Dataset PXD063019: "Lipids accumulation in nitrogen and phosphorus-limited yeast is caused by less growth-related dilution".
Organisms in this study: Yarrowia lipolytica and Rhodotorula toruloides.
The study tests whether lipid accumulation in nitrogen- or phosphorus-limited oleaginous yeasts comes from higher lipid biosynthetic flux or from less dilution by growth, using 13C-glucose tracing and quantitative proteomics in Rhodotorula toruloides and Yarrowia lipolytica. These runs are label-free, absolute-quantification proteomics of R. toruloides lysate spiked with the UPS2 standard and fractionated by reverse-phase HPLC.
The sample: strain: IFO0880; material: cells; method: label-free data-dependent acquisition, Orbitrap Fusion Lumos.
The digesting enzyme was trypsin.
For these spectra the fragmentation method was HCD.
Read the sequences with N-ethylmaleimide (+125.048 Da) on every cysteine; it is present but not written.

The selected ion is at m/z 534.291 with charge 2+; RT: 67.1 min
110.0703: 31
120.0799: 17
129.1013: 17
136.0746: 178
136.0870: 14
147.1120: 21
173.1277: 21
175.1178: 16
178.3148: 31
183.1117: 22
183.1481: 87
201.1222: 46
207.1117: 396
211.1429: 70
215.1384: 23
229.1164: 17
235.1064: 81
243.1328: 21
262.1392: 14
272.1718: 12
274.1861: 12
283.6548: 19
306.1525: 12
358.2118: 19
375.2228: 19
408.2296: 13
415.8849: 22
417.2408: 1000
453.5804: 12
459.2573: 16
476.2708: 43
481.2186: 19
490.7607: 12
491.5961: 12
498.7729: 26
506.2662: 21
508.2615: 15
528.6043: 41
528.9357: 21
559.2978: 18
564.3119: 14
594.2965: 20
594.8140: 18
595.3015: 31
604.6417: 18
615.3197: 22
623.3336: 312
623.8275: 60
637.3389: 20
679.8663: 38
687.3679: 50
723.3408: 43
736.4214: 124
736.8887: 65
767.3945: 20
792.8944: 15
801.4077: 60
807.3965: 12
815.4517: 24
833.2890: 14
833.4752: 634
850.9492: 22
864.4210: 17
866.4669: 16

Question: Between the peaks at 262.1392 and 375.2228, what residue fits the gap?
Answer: The gap is 113.0836, which matches leucine or isoleucine (L/I), residue mass 113.0841.

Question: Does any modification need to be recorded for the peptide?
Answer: No, none.

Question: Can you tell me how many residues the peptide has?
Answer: The peptide has 9 residues.

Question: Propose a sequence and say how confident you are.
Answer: AYPLFTLDK, confident

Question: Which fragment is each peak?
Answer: 147.1120 [y1], 262.1392 [y2], 375.2228 [y3], 476.2708 [y4], 623.3336 [y5], 736.4214 [y6], 833.4752 [y7], 417.2408 [y7²⁺], 498.7729 [y8²⁺], 235.1064 [b2], 129.1013 [y1-H2O], 207.1117 [a2], 183.1481 [int. PL-CO], 201.1222 [int. LD-CO], 211.1429 [int. PL], 215.1384 [int. TL], 229.1164 [int. LD], 358.2118 [int. PLF], 459.2573 [int. PLFT], 687.3679 [int. PLFTLD], 120.0799 [imm. F], 136.0746 [imm. Y]

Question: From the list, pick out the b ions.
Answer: b2.

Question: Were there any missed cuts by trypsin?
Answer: Missed cleavages: none.

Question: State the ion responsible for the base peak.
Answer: Ion: y7²⁺. m/z: 417.2408. Corresponds to the last 7 residues (PLFTLDK), charge 2+.

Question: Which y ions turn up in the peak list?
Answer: y1, y2, y3, y4, y5, y6, y7 and y8.